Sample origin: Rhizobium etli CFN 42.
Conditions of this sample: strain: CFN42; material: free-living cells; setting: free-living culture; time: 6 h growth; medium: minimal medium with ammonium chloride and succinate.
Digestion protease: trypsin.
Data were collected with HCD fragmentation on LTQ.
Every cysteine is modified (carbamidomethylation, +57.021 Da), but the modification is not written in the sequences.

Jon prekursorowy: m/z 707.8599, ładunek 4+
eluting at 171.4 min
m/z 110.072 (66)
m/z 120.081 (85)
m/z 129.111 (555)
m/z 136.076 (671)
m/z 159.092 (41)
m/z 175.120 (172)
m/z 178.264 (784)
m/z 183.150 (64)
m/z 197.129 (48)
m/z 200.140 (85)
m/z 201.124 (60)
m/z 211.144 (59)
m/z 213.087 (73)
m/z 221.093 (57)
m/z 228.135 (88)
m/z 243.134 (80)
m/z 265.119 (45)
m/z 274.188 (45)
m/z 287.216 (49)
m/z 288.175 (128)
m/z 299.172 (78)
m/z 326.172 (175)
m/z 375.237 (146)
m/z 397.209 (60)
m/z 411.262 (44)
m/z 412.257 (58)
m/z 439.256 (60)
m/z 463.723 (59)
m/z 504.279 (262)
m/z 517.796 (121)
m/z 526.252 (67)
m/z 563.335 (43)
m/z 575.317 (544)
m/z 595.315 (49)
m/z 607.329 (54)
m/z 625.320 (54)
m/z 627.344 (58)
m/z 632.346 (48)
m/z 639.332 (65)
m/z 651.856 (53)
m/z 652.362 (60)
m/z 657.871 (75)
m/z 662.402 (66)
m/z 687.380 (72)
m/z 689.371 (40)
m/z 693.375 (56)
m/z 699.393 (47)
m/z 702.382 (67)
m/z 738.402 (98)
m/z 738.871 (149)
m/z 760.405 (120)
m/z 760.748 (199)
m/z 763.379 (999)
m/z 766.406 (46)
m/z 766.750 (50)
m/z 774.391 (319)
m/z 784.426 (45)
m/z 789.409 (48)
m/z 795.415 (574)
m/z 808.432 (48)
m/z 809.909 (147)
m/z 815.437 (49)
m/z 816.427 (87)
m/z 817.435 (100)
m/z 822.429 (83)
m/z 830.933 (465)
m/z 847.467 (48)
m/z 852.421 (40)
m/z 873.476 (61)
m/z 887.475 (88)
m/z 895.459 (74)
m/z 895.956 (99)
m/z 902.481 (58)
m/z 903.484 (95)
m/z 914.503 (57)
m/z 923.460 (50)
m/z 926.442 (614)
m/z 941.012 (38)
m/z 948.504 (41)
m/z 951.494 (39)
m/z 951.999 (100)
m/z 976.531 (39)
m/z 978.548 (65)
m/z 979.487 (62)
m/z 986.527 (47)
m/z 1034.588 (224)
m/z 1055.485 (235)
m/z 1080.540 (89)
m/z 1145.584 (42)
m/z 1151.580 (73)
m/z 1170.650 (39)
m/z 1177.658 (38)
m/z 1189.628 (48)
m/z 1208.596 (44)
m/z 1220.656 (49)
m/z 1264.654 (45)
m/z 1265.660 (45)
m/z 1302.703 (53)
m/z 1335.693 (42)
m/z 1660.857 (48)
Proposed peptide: IPDLAEVSIGHGLTADALEYGMAETVR (confidence 99%)
Modified residues: none
Theoretical neutral mass: 2827.4062 Da
Error: +1.5 ppm
Bonds covered: 18 of 26
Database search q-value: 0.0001
Protein match: Pyridoxine 5'-phosphate synthase (pdxJ, Q2K6J8)
Organism: Rhizobium etli
Measured neutral mass: 2827.410 Da
Identified fragments:
m/z 175.120: y1
m/z 274.188: y2
m/z 375.237: y3
m/z 504.279: y4
m/z 575.317: y5
m/z 763.379: y7
m/z 926.442: y8
m/z 463.723: y8^2
m/z 1055.485: y9
m/z 211.144: b2
m/z 326.172: b3
m/z 439.256: b4
m/z 639.332: b6
m/z 738.402: b7
m/z 1189.628: b12
m/z 595.315: b12^2
m/z 1302.703: b13
m/z 651.856: b13^2
m/z 702.382: b14^2
m/z 795.415: b16^2
m/z 1660.857: b17
m/z 830.933: b17^2
m/z 887.475: b18^2
m/z 951.999: b19^2
m/z 693.375: b14-H2O^2
m/z 183.150: a2
m/z 411.262: a4
m/z 201.124: int. SI
m/z 213.087: int. PD
m/z 221.093: int. YG
m/z 243.134: int. LE
m/z 397.209: int. PDLA
m/z 526.252: int. PDLAE
m/z 625.320: int. PDLAEV
m/z 110.072: imm. H
m/z 136.076: imm. Y
m/z 652.362: b13^2+i